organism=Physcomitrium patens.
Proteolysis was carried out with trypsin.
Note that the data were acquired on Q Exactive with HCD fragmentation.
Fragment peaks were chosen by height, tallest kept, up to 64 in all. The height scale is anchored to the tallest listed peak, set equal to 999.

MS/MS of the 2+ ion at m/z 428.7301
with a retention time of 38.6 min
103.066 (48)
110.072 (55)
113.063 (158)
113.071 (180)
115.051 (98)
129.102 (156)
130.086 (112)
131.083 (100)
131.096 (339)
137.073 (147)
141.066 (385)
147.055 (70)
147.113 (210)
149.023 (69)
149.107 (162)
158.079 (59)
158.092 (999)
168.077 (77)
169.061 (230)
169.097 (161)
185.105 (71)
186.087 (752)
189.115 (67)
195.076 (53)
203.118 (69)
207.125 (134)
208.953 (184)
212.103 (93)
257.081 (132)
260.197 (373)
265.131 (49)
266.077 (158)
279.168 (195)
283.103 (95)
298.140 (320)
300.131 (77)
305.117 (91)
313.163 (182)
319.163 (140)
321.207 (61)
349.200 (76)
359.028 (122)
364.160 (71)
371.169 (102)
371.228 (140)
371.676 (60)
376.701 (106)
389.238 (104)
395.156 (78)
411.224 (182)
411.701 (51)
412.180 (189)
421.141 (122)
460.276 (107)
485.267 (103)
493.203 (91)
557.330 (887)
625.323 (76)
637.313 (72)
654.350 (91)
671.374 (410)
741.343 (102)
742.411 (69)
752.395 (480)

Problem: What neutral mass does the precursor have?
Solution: 855.446 Da, from (m/z − 1.00728) × 2.

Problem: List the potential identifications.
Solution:
#1 NANPAELK | 0.99

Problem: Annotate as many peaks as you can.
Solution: a2 (158.092), y5 (557.330), b2 (186.087), y6 (671.374), y2 (260.197), PAE internal (298.140), b2-NH3 (169.061), y1 (147.113), y5++ (279.168), NPAE internal (412.180), PAEL internal (411.224), PA internal (169.097), y1-H2O (129.102), y3-H2O (371.228), y1-NH3 (130.086), y4 (460.276), y3 (389.238), b3-NH3 (283.103), NP internal (212.103), y6-NH3 (654.350), b3 (300.131), b2-H2O (168.077), y7 (742.411)

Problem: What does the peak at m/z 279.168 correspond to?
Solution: That peak, m/z 279.168, is y5++: the last 5 residues (PAELK), charge 2+.

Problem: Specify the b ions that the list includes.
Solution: b2 and b3.